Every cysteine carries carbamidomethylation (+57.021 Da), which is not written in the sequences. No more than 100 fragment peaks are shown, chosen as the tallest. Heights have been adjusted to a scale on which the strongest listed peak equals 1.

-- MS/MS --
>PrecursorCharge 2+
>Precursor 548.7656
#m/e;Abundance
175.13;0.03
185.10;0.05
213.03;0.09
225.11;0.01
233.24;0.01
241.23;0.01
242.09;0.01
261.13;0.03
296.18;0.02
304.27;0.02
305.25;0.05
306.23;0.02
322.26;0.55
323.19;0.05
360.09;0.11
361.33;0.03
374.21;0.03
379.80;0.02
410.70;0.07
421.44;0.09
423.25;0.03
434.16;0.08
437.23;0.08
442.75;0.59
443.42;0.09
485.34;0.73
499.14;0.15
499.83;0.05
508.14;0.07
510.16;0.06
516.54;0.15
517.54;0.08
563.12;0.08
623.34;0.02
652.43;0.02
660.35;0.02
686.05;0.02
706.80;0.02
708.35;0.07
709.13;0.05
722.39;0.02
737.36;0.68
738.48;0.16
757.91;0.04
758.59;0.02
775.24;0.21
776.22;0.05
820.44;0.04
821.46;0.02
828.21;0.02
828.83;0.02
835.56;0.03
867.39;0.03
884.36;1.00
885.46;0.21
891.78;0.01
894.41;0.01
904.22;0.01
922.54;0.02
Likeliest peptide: VIM[Oxidation]WNDFR (confidence 99%)
PTMs: oxidation on M3 | Monoisotopic mass: 1095.5172 Da | Mass error: -0.5 ppm | Bonds covered: 6 of 7 | Source protein: Type II restriction enzyme BsuMI component YdiS (ydiS, O34885) | Species: Bacillus subtilis
Fragment matches: 175.13 y(1) | 185.10 a(2) | 213.03 b(2) | 304.27 y(2)-H2O | 305.25 y(2)-NH3 | 322.26 y(2) | 360.09 b(3) | 437.23 y(3) | 442.75 y(6)(2+) | 499.14 y(7)(2+) | 660.35 b(5) | 737.36 y(5) | 738.48 y(5) 13C | 775.24 b(6) | 776.22 b(6) 13C | 867.39 y(6)-NH3 | 884.36 y(6) | 885.46 y(6) 13C

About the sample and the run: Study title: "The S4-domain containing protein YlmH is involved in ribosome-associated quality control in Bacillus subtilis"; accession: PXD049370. The sample is from Bacillus subtilis subsp. subtilis str. 168. Sample details: strain: 168; material: cells; medium: LB; extract: anti-FLAG affinity pull-down, in-gel tryptic digest. The digest was prepared with trypsin. Instrument = Q Exactive Plus. Expect fragment mass errors of up to 0.5 m/z.